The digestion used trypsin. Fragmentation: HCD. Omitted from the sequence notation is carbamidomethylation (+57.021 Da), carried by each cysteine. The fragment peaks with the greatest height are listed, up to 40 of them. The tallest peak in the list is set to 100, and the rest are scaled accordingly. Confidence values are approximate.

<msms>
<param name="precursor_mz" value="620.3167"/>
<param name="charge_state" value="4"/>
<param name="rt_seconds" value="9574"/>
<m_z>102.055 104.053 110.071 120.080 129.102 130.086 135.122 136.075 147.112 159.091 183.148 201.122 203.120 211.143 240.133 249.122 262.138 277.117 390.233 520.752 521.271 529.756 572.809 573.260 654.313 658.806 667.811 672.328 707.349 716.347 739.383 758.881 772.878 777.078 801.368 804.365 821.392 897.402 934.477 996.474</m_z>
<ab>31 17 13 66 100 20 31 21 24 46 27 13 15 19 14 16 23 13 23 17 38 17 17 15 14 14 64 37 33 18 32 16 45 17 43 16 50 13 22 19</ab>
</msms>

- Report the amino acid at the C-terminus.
  K, that is, lysine.

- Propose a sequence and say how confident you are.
  ESREAVEKEFEPLLNWMKDK
Reliability: high, 99%

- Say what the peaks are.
  147.112 y1, 262.138 y2, 390.233 y3, 521.271 y4, 707.349 y5, 821.392 y6, 934.477 y7, 572.809 y9²⁺, 573.260 b5, 672.328 b6, 801.368 b7, 529.756 b9²⁺, 667.811 b11²⁺, 772.878 b13²⁺, 129.102 y1-H2O, 130.086 y1-NH3, 804.365 y6-NH3, 654.313 b6-H2O, 520.752 b9-H2O²⁺, 658.806 b11-H2O²⁺, 102.055 a1, 183.148 internal-PL-CO, 211.143 internal-PL, 249.122 internal-EF-CO, 277.117 internal-EF, 104.053 immonium M, 120.080 immonium F, 159.091 immonium W

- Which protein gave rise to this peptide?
  Endoplasmin (HSP90B1, P14625), residues 606 to 625.

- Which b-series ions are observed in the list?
  b5, b6, b7, b9, b11 and b13.